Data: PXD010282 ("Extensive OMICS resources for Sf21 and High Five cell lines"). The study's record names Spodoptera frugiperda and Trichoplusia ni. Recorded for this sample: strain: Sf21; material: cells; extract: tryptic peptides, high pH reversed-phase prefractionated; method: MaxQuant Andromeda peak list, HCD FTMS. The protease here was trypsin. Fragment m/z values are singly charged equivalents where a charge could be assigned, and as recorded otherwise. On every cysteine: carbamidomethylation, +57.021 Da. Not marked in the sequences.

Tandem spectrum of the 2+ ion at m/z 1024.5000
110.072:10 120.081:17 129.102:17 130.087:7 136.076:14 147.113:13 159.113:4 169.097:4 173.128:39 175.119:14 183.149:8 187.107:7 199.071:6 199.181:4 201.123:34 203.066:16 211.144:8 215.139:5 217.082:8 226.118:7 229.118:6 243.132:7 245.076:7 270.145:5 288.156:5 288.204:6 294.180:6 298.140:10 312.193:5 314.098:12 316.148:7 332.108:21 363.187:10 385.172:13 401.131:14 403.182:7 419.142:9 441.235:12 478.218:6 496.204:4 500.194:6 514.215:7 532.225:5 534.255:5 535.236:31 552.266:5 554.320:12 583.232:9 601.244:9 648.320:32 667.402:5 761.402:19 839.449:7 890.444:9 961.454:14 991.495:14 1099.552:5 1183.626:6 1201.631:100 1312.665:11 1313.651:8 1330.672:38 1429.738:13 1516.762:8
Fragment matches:
ion	m/z
y1 +K	147.113
y3 +SE	363.187
y4 +D	478.218
y5 +G	535.236
y6 +L	648.320
y7 +I	761.402
y8 +E	890.444
y9 +T	991.495
y11 +PL	1201.631
y12 +E	1330.672
y13 +V	1429.738
y14 +S	1516.762
b2 +SL	201.123
b3 +S	288.156
b4 +D	403.182
b5 +E	532.225
y1-H2O	129.102
y1-NH3	130.087
y11-H2O	1183.626
y12-H2O	1312.665
y12-NH3	1313.651
b3-H2O	270.145
b4-H2O	385.172
b5-H2O	514.215
b6-H2O	601.244
a2	173.128
internal SV-CO	159.113
internal SV-H2O	169.097
internal PL-CO	183.149
internal SV	187.107
internal ES-H2O	199.071
internal SD	203.066
internal PL	211.144
internal LT	215.139
internal ES	217.082
internal VE	229.118
internal EI	243.132
internal DE	245.076
internal PLT-H2O	294.180
internal LSD-H2O	298.140
internal PLT	312.193
internal SDE-H2O	314.098
internal LSD	316.148
internal SDE	332.108
internal SDES	419.142
internal EPLT	441.235
internal PLTEI	554.320
internal PLTEIL	667.402
What it could be:
1. SLSDESVEPLTEILGDSEK [0.99]
Formula: C86H142N20O37
Share of listed intensity explained: 82%
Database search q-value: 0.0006
Neutral mass: 2046.985 Da